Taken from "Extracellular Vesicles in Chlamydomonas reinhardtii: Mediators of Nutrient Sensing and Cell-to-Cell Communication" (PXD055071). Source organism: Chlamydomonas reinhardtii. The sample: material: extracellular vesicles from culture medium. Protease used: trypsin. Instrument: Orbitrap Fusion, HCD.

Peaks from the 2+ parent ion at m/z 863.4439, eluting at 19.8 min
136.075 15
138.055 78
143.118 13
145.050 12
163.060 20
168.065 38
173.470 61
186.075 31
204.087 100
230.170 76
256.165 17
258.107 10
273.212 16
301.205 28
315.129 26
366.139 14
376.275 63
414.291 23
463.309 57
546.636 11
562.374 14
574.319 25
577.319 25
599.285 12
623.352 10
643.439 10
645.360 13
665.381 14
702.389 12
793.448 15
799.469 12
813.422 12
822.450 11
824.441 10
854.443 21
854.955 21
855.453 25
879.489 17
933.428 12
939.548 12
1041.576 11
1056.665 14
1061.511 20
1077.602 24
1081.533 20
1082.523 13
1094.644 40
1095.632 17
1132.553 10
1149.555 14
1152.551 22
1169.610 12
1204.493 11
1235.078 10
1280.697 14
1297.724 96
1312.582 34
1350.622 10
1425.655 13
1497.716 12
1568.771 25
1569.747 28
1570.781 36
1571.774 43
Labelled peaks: 376.275 -> y1, 665.381 -> y3, 793.448 -> y4, 1081.533 -> y7, 1152.551 -> y8, 1312.582 -> y9, 1425.655 -> y10, 301.205 -> b1, 414.291 -> b2, 574.319 -> b3, 645.360 -> b4, 702.389 -> b5, 1061.511 -> b8, 1132.553 -> b9, 1350.622 -> b10, 577.319 -> y2-NH3, 273.212 -> a1, 854.443 -> parent-H2O++, 230.170 -> tag ion
Potential peptides:
#1 [+229.1629]-ALC[+57.0215]AGC[+57.0215]AQAW[+31.9898]K[+229.1629] [high, 90%]
Mods: a TMT 6/10/11-plex tag on the N-terminus, carbamidomethylation on C3, carbamidomethylation on C6, dioxidation on W10 and a TMT 6/10/11-plex tag on K11
Calculated mass: 1724.8744 Da
Protein: Flagellar associated protein (CHLRE_12g544450v5, A0A2K3D6N5)
Protein positions: 621-631
Taxon: Chlamydomonas reinhardtii
Observed mass: 1724.873 Da
Residues whose order the peaks leave open: C6-A7